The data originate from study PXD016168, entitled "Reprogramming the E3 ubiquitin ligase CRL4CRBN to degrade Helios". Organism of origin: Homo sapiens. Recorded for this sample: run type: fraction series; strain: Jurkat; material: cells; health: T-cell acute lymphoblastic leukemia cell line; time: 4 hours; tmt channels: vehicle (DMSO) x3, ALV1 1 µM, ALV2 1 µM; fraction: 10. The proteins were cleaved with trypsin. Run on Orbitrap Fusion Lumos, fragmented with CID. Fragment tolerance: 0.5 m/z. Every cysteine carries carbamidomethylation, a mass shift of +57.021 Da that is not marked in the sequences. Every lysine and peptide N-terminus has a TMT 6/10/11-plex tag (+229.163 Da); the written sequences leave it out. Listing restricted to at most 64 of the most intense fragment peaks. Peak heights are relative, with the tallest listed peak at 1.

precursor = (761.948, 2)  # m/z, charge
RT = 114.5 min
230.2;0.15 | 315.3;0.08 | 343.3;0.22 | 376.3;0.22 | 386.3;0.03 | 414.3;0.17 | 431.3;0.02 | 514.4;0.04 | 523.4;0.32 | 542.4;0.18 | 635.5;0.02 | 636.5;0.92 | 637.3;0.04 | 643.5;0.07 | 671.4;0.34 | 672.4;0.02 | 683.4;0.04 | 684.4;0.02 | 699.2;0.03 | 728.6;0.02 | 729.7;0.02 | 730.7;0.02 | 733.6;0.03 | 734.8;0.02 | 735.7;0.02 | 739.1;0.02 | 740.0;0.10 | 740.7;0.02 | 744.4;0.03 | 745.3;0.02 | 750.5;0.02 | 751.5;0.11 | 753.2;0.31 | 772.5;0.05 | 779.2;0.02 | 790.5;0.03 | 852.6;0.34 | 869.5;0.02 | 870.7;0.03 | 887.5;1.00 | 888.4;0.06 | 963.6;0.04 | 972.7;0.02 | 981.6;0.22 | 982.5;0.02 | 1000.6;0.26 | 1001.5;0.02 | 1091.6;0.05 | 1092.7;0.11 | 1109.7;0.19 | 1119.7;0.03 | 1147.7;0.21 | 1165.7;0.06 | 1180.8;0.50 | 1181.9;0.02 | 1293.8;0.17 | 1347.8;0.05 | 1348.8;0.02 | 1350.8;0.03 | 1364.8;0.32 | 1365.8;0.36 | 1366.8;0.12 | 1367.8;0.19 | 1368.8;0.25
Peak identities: 315.3 -> a1, 343.3 -> b1, 376.3 -> y1, 386.3 -> a2, 414.3 -> b2, 514.4 -> a3, 523.4 -> y2, 542.4 -> b3, 636.5 -> y3, 637.3 -> y3 isotope, 643.5 -> a4, 671.4 -> b4, 672.4 -> b4 isotope, 733.6 -> y4-H2O, 734.8 -> y4-H2O isotope, 751.5 -> y4, 753.2 -> parent-H2O++, 772.5 -> b5, 852.6 -> y5, 869.5 -> b6-H2O, 887.5 -> b6, 888.4 -> b6 isotope, 963.6 -> y6-H2O, 981.6 -> y6, 1000.6 -> b7, 1001.5 -> b7 isotope, 1091.6 -> y7-H2O, 1092.7 -> y7-NH3, 1109.7 -> y7, 1119.7 -> a8, 1147.7 -> b8, 1180.8 -> y8, 1181.9 -> y8 isotope
Likeliest peptide: LAQETDIFK
Estimated probability: 99%
Next best: none close
Formula: C64[13C]8H117N13[15N]2O20; Backbone bonds with an ion: 8 of 8; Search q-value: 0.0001; Protein match: 40S small subunit processome assembly factor 1 (FSAF1, Q8NDD1); Location: 231-239; Precursor neutral mass: 1521.881 Da